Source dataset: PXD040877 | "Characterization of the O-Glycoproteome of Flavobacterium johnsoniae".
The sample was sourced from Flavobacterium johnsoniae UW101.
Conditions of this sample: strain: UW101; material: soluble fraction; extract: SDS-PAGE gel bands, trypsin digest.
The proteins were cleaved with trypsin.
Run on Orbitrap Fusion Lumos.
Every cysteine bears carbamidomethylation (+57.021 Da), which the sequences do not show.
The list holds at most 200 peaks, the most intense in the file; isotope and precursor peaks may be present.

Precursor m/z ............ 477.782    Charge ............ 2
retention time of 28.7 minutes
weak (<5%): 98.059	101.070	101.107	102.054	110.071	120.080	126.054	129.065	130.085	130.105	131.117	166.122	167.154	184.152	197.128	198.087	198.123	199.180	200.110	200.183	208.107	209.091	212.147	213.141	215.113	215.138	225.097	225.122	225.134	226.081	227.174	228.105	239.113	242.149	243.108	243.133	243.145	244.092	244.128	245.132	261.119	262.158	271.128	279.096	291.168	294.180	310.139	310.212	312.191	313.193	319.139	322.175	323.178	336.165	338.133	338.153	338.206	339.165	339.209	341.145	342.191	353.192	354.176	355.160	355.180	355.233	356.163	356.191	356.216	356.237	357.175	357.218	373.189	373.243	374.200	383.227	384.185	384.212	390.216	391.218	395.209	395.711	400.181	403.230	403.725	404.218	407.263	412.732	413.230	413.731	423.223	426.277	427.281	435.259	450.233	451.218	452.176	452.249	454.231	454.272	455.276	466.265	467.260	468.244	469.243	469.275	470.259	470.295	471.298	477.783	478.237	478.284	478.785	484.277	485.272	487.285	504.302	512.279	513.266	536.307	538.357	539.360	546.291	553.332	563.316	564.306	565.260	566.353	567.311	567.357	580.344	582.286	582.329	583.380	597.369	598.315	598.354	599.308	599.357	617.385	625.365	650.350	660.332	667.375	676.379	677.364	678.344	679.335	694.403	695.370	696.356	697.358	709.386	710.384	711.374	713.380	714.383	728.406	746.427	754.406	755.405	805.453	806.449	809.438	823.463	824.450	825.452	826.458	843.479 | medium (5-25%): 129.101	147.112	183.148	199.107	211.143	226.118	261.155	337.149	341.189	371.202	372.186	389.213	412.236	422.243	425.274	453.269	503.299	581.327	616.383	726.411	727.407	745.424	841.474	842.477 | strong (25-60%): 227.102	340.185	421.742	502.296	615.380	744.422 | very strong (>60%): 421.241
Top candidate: LPELIQNK
Estimated confidence: secure, 99%
Calculated monoisotopic mass: 953.5546 Da; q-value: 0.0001; Protein match: ATPase AAA-2 domain protein (Fjoh_2583, A5FGR7); Taxon: Flavobacterium johnsoniae; Residues whose order the peaks leave open: none
Matched peaks:
mz,ion
101.07,Q immonium
101.11,K immonium
102.05,E immonium
129.10,y1-H2O
130.09,y1-NH3
130.11,y1-H2O 13C
147.11,y1
183.15,a2
184.15,a2 13C
199.11,internal PE-CO
199.18,internal LI-CO
200.11,internal PE-CO 13C
200.18,internal LI-CO 13C
209.09,internal PE-H2O
211.14,b2
212.15,b2 13C
215.11,internal QN-CO
215.14,internal EL-CO
225.12,internal EL-H2O
227.10,internal PE
227.17,internal LI
228.11,internal PE 13C
242.15,internal IQ
243.11,internal QN
243.13,internal EL
243.15,y2-H2O
244.13,y2-NH3
245.13,y2-NH3 13C
261.16,y2
262.16,y2 13C
312.19,a3
313.19,a3 13C
322.18,b3-H2O
323.18,b3-H2O 13C
338.21,internal ELI-H2O
339.21,internal ELI-H2O 13C
340.19,b3
341.19,b3 13C
342.19,b3 13C2
355.23,internal LIQ
356.19,internal IQN
356.22,internal ELI
357.22,internal ELI 13C
371.20,y3-H2O
372.19,y3-NH3
373.19,y3-NH3 13C
389.21,y3
390.22,y3 13C
391.22,y3 13C2
412.24,y7-H2O^2+
412.73,y7-NH3^2+
413.23,y7-NH3^2+ 13C
413.73,y7-NH3^2+ 13C2
421.24,y7^2+
421.74,y7^2+ 13C
422.24,y7^2+ 13C2
425.27,a4
426.28,a4 13C
427.28,a4 13C2
435.26,b4-H2O
453.27,b4
454.27,b4 13C
455.28,b4 13C2
469.28,internal LIQN
477.78,precursor^2+
478.28,precursor^2+ 13C
478.79,precursor^2+ 13C2
484.28,internal ELIQ
485.27,y4-NH3
502.30,y4
503.30,y4 13C
504.30,y4 13C2
538.36,a5
539.36,a5 13C
566.35,b5
567.36,b5 13C
581.33,internal PELIQ
582.33,internal PELIQ 13C
598.35,y5-NH3
599.36,y5-NH3 13C
615.38,y5
616.38,y5 13C
617.39,y5 13C2
695.37,internal PELIQN
726.41,y6-H2O
744.42,y6
745.42,y6 13C
746.43,y6 13C2
823.46,y7-H2O
824.45,y7-NH3
825.45,y7-NH3 13C
826.46,y7-NH3 13C2
841.47,y7
842.48,y7 13C
843.48,y7 13C2